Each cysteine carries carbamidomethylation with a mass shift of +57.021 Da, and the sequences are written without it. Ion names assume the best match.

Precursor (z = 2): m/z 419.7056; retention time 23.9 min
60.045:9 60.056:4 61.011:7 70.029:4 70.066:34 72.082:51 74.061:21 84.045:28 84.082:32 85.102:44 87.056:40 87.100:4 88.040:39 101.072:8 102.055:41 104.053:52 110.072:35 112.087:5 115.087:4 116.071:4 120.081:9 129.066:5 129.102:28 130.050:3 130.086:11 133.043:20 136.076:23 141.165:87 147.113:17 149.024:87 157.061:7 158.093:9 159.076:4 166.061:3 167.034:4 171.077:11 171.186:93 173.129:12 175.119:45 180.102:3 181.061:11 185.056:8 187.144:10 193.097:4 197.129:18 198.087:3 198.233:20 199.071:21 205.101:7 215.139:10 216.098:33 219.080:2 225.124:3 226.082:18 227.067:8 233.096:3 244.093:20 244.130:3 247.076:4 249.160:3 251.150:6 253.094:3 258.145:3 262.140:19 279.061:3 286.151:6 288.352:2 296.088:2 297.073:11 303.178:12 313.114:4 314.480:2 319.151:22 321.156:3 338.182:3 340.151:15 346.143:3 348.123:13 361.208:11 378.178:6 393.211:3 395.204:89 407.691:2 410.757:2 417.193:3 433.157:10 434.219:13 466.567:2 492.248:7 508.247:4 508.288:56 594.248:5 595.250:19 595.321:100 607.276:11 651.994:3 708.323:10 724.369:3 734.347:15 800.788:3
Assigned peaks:
* 175.119 = y1 +R
* 338.182 = y2 +Y
* 395.204 = y3 +G
* 508.288 = y4 +L
* 595.321 = y5 +S
* 724.369 = y6 +E
* 244.093 = b2 +NE
* 158.093 = y1-NH3
* 321.156 = y2-NH3
* 378.178 = y3-NH3
* 226.082 = b2-H2O
* 227.067 = b2-NH3
* 313.114 = b3-H2O
* 87.056 = a1
* 216.098 = a2
* 258.145 = internal SLG
* 60.045 = immonium S
* 84.045 = immonium E-H2O
* 102.055 = immonium E
* 112.087 = immonium R-NH3
* 136.076 = immonium Y
Interpretation: NESLGYR
Estimated confidence: almost certain
Modified residues: none | Formula: C35H55N11O13 | Monoisotopic mass: 837.3981 Da | From protein: Proline--tRNA ligase (A0A3Q0KMZ1) | Position in protein: 532-538 | Protein's organism: Schistosoma mansoni | Order not fixed by the main ion series: none

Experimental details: Origin (species): Schistosoma mansoni. Sample conditions: material: esophageal fragment; time: adult, 45 days after mouse infection. Proteolysis: trypsin.